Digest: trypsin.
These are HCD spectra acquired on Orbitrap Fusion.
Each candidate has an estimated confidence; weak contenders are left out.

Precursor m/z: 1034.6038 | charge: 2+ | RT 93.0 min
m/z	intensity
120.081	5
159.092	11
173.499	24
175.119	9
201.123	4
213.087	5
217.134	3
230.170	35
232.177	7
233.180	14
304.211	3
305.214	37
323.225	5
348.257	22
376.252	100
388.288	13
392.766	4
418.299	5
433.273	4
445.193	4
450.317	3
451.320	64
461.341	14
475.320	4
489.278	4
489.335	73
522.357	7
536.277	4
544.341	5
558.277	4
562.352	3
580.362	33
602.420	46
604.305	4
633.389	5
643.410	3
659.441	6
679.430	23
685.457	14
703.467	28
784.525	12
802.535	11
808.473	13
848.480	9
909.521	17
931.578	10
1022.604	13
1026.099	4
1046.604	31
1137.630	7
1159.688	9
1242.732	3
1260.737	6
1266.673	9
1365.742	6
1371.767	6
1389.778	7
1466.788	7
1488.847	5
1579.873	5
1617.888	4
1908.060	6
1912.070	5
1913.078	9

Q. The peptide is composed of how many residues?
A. A total of 13 residues.

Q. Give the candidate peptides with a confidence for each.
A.
- [TMTpro]-AILTVEDLTEVEK[TMTpro] (confidence 99%)

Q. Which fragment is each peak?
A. 201.123 internal TV; 305.214 whole tag; 348.257 a1; 376.252 b1; 445.193 internal TVED; 451.320 y1; 461.341 a2; 489.335 b2; 562.352 y2-H2O; 580.362 y2; 602.420 b3; 679.430 y3; 685.457 b4-H2O; 703.467 b4; 784.525 b5-H2O; 802.535 b5; 808.473 y4; 909.521 y5; 931.578 b6; 1022.604 y6; 1026.099 precursor-NH3^2+; 1046.604 b7; 1137.630 y7; 1159.688 b8; 1242.732 b9-H2O; 1260.737 b9; 1266.673 y8; 1365.742 y9; 1371.767 b10-H2O; 1389.778 b10; 1466.788 y10; 1488.847 b11; 1579.873 y11; 1617.888 b12

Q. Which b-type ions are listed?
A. b1, b2, b3, b4, b5, b6, b7, b8, b9, b10, b11 and b12.

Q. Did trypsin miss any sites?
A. No site was missed.

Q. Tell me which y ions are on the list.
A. y1, y2, y3, y4, y5, y6, y7, y8, y9, y10 and y11.